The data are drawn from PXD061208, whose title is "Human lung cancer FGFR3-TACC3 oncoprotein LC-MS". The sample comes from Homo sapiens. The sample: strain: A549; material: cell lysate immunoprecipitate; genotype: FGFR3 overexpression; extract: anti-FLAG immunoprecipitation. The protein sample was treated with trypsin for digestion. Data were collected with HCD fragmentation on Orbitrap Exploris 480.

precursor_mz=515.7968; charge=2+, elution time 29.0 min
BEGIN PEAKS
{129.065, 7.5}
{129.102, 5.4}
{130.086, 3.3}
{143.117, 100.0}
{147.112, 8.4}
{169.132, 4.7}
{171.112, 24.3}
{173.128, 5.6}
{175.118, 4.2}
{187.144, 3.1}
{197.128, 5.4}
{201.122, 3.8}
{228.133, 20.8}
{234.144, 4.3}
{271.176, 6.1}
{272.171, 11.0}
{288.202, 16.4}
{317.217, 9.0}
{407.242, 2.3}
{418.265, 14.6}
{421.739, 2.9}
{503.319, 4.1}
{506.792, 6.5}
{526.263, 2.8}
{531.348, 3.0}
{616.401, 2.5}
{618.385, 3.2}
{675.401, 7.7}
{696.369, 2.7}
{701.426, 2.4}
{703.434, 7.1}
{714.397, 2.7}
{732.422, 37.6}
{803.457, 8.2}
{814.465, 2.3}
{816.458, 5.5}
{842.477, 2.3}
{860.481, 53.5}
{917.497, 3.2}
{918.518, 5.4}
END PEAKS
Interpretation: GIGAGGSITGLK (0.99)
Elemental formula: C44H79N13O15
Matched intensity: 78%
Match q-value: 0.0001
From protein: DNA damage-binding protein 2 (DDB2, Q92466)
Species: Homo sapiens
Observed mass: 1029.579 Da
Order not shown by the fragments: G1-I2, G10-L11
Labelled peaks:
- internal-GA, 129.065
- y1-H2O, 129.102
- y1-NH3, 130.086
- a2, 143.117
- y1, 147.112
- b2, 171.112
- internal-SI-CO, 173.128
- internal-SI, 201.122
- b3, 228.133
- y3, 317.217
- y4, 418.265
- y10-H2O(2+), 421.739
- precursor-H2O(2+), 506.792
- y5, 531.348
- y6, 618.385
- y7, 675.401
- b9-H2O, 696.369
- y8, 732.422
- y9, 803.457
- y10-H2O, 842.477
- y10, 860.481